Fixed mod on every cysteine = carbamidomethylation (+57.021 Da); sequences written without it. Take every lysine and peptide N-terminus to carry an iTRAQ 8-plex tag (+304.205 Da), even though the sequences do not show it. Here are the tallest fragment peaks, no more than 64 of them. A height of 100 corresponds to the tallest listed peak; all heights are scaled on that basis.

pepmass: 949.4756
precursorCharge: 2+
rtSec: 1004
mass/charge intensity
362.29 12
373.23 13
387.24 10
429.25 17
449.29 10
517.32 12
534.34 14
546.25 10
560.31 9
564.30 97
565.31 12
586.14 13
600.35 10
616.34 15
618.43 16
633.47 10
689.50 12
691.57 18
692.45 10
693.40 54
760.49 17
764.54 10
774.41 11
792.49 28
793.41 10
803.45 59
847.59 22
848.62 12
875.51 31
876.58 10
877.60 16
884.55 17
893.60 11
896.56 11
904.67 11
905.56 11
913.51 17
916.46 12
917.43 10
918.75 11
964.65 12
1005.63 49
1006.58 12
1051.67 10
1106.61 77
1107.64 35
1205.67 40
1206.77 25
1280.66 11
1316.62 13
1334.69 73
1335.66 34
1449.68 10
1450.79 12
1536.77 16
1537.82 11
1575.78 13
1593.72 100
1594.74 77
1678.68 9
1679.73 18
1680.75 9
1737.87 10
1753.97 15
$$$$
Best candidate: GSDEVTASSAATGTSPR
ID confidence: 99%
Formula: C69[13C]7H128N23[15N]O32; Calculated mass: 1896.9332 Da; Error: +1.8 ppm; Explained intensity: 59%; Backbone bonds with an ion: 12 of 16; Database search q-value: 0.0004; Order not shown by the fragments: G13-R17
Assignments:
362.29: b1+
449.29: b2+
517.32: y5+
546.25: b3-H2O+
564.30: b3+
565.31: b3+ isotope
600.35: y6-H2O+
618.43: y6+
689.50: y7+
693.40: b4+
760.49: y8+
764.54: a5+
774.41: b5-H2O+
792.49: b5+
793.41: b5+ isotope
847.59: y9+
848.62: y9+ isotope
875.51: b6-H2O+
876.58: b6-H2O+ isotope
893.60: b6+
964.65: b7+
1005.63: y11+
1006.58: y11+ isotope
1051.67: b8+
1106.61: y12+
1107.64: y12+ isotope
1205.67: y13+
1206.77: y13+ isotope
1280.66: b11+
1334.69: y14+
1335.66: y14+ isotope
1449.68: y15+
1536.77: y16+
1537.82: y16+ isotope

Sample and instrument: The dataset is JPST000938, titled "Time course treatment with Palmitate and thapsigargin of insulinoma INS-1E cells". Material from Rattus rattus was analysed. Conditions of this sample: material: INS-1E insulinoma cells; strain: INS-1E. The proteins underwent trypsin digestion. Fragmentation was carried out by CID, with LTQ Orbitrap Velos as the instrument. Fragment tolerance: 0.5 m/z.